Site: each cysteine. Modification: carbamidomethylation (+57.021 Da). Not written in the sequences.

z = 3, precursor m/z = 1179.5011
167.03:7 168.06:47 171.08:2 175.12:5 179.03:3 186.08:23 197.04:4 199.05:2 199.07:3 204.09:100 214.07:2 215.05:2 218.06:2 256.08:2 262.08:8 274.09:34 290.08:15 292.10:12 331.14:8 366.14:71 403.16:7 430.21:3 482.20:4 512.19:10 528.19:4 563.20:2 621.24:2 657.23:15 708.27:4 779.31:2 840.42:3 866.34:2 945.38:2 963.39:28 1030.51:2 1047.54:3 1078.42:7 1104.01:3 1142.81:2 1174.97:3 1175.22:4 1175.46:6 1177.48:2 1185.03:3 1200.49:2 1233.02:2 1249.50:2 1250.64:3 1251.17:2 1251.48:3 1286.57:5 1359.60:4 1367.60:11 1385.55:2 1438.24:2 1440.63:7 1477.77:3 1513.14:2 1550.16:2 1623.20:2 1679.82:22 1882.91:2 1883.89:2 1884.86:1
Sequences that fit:
* CGLVPVLAENYN(+2059.73)K (0.90)
Elemental formula: C144H234N22O77S; Precursor error: +0.6 ppm; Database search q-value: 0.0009; Order taken from the database: C1-G2, P5-K13
Fragment ions:
| m/z | ion |
|---|---|
| 168.06 | ox HexNAc-2H2O |
| 186.08 | ox HexNAc-H2O |
| 204.09 | ox HexNAc |
| 218.06 | b2 |
| 274.09 | ox NeuAc-H2O |
| 292.10 | ox NeuAc |
| 331.14 | b3 |
| 366.14 | ox HexHexNAc |
| 430.21 | b4 |
| 512.19 | ox HexHexNAcFuc |
| 528.19 | ox Hex2HexNAc |
| 657.23 | ox HexHexNAcNeuAc |
| 840.42 | Y1(2+) |
| 1030.51 | y9-NH3 |
| 1047.54 | y9 |
| 1104.01 | Y4(2+) |
| 1185.03 | Y5(2+) |
| 1679.82 | Y1 |
| 1882.91 | Y2 |

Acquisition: Digested with trypsin. The fragmentation method was HCD.